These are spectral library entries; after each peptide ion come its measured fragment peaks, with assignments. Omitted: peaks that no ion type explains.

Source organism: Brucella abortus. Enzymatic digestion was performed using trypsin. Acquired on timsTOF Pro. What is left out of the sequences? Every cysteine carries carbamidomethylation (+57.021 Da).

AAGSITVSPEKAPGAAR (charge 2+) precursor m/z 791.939
287.139 13 b4
354.214 20 internal KAPG
382.210 29 b5-H2O
391.219 17 y8-H2O++
471.268 85 y5
501.264 22 b6
542.307 56 y6
582.326 37 b7-H2O
592.325 80 y12++
648.861 29 y13++
669.357 23 b15++
670.399 75 y7
782.932 62 precursor-H2O++
879.462 19 y9-NH3
896.494 153 y9
983.529 205 y10
1082.595 29 y11
1112.596 17 b12
1582.861 999 precursor
ID confidence: good

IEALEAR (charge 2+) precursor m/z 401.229
215.141 43 a2
243.132 42 b2
246.157 53 y2
314.170 38 b3
358.173 64 y3-NH3
375.198 67 y3
470.279 23 y4-H2O
488.281 82 y4
542.289 66 y5-NH3
559.321 999 y5
670.358 145 y6-H2O
688.364 900 y6
ID confidence: firm

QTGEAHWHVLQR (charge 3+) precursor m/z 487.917
303.177 670 y2
416.263 915 y3
469.204 336 b5-H2O
515.331 665 y4
579.798 172 y9-NH3++
616.821 300 y10++
617.324 405 y10++ isotope
652.390 842 y5
667.345 261 y11++
792.345 164 b7-H2O
838.471 999 y6
975.524 456 y7
ID confidence: firm